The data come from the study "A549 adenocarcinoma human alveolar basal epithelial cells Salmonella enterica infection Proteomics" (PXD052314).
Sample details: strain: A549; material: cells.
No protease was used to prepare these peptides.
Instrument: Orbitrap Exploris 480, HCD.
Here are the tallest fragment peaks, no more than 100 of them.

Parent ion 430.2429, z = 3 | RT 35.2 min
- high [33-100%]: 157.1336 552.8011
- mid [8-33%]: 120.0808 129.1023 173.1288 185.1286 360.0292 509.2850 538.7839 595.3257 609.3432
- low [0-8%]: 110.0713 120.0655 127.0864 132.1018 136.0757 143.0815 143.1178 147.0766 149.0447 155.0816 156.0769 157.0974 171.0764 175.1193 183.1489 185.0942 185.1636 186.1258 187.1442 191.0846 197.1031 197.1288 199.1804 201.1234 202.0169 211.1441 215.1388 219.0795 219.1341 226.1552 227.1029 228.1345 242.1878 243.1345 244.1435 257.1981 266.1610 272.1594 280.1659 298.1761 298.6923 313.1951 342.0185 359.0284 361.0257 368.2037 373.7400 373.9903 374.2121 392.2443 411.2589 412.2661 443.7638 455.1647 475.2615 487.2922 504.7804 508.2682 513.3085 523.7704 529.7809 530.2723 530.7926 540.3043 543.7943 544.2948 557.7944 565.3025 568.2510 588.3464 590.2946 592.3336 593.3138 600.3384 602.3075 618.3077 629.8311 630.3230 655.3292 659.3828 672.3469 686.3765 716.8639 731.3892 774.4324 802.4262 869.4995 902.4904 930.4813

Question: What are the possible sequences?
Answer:
- ALSMARATLAQR | almost certain

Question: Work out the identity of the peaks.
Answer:
552.80 y10++
157.13 a2+
509.29 y9++
185.13 b2+
609.34 y11++
173.13 internal LS-CO
443.76 y8++
175.12 y1+
869.50 y8-NH3+
201.12 internal LS
600.34 y11-H2O++
659.38 y6+
191.08 internal SM-CO
802.43 b8+
374.21 y3+
215.14 internal TL
588.35 y5+
187.14 internal TL-CO
219.08 internal SM
543.79 y10-H2O++
197.13 internal TL-H2O
774.43 a8+
272.16 b3+